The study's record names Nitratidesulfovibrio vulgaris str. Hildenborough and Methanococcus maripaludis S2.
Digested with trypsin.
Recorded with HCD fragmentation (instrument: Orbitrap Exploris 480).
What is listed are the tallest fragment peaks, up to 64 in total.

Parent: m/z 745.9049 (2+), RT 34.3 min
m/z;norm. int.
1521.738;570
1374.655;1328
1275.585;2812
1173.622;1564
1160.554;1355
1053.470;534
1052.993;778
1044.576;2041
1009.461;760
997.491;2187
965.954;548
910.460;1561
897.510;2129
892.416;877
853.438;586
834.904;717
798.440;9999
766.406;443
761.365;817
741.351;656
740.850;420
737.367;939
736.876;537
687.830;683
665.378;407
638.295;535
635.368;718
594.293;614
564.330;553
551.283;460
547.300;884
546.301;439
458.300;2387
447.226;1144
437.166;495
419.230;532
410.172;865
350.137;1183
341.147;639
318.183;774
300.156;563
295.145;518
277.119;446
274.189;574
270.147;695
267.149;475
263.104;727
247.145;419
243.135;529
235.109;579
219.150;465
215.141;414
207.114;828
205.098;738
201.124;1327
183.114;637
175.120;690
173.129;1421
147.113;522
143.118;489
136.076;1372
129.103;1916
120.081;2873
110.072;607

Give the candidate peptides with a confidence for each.
FGIEFVPNEPITK (prob. 99%)

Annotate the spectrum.
imm F (120.081), y1-H2O (129.103), y1 (147.113), b2 (205.098), int(GIE) (300.156), b3 (318.183), int(PNE) (341.147), a4 (419.230), b4 (447.226), y4 (458.300), int(PNEPI) (551.283), b5 (594.293), y7 (798.440), y8 (897.510), y9 (1044.576), y10 (1173.622)